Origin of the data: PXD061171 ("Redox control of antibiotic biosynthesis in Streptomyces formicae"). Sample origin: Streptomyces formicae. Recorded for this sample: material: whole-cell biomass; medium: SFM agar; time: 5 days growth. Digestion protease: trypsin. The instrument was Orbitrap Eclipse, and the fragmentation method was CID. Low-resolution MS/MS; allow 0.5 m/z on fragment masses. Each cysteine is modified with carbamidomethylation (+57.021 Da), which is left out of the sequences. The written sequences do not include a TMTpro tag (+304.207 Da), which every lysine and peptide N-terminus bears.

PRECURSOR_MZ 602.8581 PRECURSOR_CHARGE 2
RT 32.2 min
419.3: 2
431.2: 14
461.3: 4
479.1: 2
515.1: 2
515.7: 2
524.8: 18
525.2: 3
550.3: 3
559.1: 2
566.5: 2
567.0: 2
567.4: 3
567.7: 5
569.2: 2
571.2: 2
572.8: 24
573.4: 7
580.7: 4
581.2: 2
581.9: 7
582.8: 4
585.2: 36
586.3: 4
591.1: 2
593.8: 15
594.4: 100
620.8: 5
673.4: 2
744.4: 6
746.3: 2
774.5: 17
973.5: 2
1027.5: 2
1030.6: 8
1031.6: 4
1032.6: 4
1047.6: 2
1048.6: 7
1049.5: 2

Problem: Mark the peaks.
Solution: 431.2 y4, 744.4 y7 +AIE, 461.3 b1 +R, 774.5 b4 +AIE, 973.5 b6 +QA, 1030.6 b7 +G, 593.8 precursor-H2O^2, 1031.6 b7 M+1

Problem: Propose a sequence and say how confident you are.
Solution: RAIEQAGR
ID confidence: 0.95

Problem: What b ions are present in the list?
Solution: b1, b4, b6 and b7.

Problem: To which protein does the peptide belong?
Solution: Ribose ABC transporter, periplasmic ribose-binding protein RbsB (KY5_6928, A0A291QKB2), residues 254 to 261.